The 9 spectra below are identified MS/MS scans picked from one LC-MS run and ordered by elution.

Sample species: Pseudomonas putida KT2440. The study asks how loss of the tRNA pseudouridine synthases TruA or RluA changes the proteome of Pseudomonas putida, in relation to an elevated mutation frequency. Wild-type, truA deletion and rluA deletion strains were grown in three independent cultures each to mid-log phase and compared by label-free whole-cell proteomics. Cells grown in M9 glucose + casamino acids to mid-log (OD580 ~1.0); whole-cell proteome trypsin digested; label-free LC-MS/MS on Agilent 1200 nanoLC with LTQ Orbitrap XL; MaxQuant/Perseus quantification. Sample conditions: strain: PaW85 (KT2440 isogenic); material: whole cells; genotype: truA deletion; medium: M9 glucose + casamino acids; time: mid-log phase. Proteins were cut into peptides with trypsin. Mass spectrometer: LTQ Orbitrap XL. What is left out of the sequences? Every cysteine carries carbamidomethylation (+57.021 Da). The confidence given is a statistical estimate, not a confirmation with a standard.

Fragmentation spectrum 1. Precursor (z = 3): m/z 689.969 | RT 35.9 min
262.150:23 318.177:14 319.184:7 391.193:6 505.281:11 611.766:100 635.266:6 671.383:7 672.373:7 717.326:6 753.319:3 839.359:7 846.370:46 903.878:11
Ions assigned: {"y10 2+": 611.766, "b8": 846.370, "y2": 262.150, "b16 2+": 903.878, "b15 2+": 839.359, "y3": 391.193, "b13 2+": 717.326, "y5": 635.266, "y13 2+": 753.319}
Sequence: GRGYEPADSRQTDEDESR
Conf.: strong
Intensity explained: 82%; Taxon: Pseudomonas putida

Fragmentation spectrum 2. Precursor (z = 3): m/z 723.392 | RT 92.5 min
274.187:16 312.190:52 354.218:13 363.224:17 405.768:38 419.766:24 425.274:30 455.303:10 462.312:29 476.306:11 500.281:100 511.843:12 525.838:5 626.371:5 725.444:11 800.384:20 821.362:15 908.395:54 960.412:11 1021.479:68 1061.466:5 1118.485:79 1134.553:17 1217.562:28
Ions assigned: {"y4": 500.281, "y10": 1118.485, "y11": 1217.562, "b8 2+": 419.766, "y7": 800.384, "b7 2+": 363.224, "y2": 274.187, "b7-H2O 2+": 354.218, "y8": 960.412, "b9 2+": 476.306, "b7": 725.444, "b6": 626.371, "b10 2+": 525.838, "y9": 1061.466}
Sequence: ARGVNKVILVGTCGQDPEVR
Conf.: very strong
Intensity explained: 52%; Taxon: Pseudomonas putida

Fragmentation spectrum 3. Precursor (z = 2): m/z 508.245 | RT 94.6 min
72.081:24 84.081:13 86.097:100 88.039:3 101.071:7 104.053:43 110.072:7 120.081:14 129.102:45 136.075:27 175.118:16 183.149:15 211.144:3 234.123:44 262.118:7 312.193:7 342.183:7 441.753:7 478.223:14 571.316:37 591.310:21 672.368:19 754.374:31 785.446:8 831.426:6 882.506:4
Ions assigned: {"imm L/I": 86.097, "a2": 234.123, "y6": 754.374, "imm Y": 136.075, "y5": 591.310, "y1": 175.118, "imm F": 120.081, "y4": 478.223, "b2": 262.118}
Sequence: NFYLSSER
Conf.: very strong
Intensity explained: 52%; Taxon: Pseudomonas putida

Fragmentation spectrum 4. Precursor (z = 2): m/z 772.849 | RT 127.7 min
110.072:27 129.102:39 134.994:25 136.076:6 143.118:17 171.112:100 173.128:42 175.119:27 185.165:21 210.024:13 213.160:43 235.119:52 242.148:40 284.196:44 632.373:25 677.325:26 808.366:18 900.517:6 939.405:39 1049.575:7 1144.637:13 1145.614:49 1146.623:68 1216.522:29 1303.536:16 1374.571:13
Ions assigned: {"b2": 171.112, "b3": 242.148, "b10": 939.405, "y1-H2O": 129.102, "y11": 1216.522, "y6": 677.325, "y7": 808.366, "a2": 143.118, "y12": 1303.536, "y13": 1374.571, "imm Y": 136.076}
Sequence: VAASGGYMMACIGEK
Conf.: strong
Intensity explained: 43%; Taxon: Pseudomonas putida

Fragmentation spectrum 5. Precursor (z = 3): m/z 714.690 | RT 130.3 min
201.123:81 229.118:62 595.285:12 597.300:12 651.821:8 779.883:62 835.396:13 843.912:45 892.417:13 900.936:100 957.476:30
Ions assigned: {"y16 2+": 900.936, "a2": 201.123, "b2": 229.118, "y14 2+": 779.883, "y15 2+": 843.912, "y17 2+": 957.476, "y16-NH3 2+": 892.417, "y15-NH3 2+": 835.396, "y5": 597.300, "y10 2+": 595.285, "y11 2+": 651.821}
Sequence: DLLNQQGALTYRGDSYTAR
Conf.: strong
Intensity explained: 100%; Taxon: Pseudomonas putida

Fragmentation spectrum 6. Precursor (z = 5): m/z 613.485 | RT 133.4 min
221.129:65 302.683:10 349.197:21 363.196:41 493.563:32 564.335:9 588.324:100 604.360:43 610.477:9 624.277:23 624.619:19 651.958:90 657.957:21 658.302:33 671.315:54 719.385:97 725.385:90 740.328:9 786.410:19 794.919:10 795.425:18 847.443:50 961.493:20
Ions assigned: {"b6": 588.324, "y6": 719.385, "b7": 725.385, "b12 2+": 671.315, "y8": 847.443, "y5": 604.360, "b7 2+": 363.196, "b13 3+": 493.563, "b17 3+": 624.277, "b18 3+": 657.957, "y9": 961.493, "y5 2+": 302.683}
Sequence: RAGFVGHPMQMEHMGFGTMNGADGRPFK
Conf.: strong
Intensity explained: 66%; Taxon: Pseudomonas putida

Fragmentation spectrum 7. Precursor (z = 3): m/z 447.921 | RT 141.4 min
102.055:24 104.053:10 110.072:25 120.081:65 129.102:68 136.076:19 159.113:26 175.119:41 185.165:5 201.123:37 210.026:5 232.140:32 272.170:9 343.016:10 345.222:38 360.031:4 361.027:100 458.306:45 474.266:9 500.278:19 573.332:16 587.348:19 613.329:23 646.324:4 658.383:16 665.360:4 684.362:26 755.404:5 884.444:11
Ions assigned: {"y4": 458.306, "y1": 175.119, "y3": 345.222, "y2": 232.140, "b6": 684.362, "imm E": 102.055, "b5": 613.329, "y5": 587.348, "y6": 658.383, "b8": 884.444, "b7": 755.404}
Sequence: DREVLAAELIGR
Conf.: very strong
Intensity explained: 39%; Taxon: Pseudomonas putida

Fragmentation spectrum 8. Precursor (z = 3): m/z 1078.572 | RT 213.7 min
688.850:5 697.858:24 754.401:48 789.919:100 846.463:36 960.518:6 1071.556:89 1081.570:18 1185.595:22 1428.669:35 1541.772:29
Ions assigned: {"b15 2+": 789.919, "y10": 1071.556, "b14 2+": 754.401, "b16 2+": 846.463, "y13": 1428.669, "y14": 1541.772, "b13 2+": 697.858, "y11": 1185.595, "b20 2+": 1081.570, "b18 2+": 960.518, "b13-H2O 2+": 688.850}
Sequence: LSAHDLRPAQFSALAIIDQNPGLMQADLAR selected as M+1
Conf.: strong
Intensity explained: 100%

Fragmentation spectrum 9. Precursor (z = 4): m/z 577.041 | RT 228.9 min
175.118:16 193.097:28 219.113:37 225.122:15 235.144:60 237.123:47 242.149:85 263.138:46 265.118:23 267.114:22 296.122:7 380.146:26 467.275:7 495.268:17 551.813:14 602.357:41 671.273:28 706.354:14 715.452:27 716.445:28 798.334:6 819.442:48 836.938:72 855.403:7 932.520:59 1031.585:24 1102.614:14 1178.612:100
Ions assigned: {"y8": 932.520, "y7": 819.442, "a2": 237.123, "b3": 380.146, "y9": 1031.585, "b2": 265.118, "y10 2+": 551.813, "y10": 1102.614, "y6": 706.354, "b7": 798.334}
Sequence: TYDPTYGYELAVIIQDGMKK
Conf.: strong
Intensity explained: 30%; Taxon: Pseudomonas putida